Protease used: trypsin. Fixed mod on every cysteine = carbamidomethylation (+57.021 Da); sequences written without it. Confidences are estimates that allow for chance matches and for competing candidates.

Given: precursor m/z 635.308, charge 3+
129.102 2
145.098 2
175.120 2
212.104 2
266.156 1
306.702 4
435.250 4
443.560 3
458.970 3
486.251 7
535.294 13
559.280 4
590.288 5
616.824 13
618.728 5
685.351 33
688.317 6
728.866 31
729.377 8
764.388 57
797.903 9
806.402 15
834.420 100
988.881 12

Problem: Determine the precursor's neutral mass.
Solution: 1902.902 Da, obtained as 3 × (m/z − 1.00728).

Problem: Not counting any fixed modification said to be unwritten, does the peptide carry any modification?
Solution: Yes, the peptide bears oxidation on M4.

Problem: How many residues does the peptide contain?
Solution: The peptide is 17 residues long.

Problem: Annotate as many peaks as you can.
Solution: 175.12 is y_1 +R; 306.70 is y_5++; 435.25 is y_7++ +QE; 535.29 is y_9++ +AE; 616.82 is y_10++ +Y; 685.35 is y_11++ +H; 728.87 is y_12++ +S; 764.39 is y_13++ +A; 212.10 is b_3-H2O; 145.10 is a_2

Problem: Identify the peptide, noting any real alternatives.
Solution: ATGM[+15.9949]ASHYAEQEAPLRR [99%]

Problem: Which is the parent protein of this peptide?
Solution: FUSE-binding protein 2 / KH-type splicing regulatory protein (BN1205_037620, B6KT44, Toxoplasma gondii), residues 99 to 115.

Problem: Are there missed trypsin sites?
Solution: n = 1; after R16.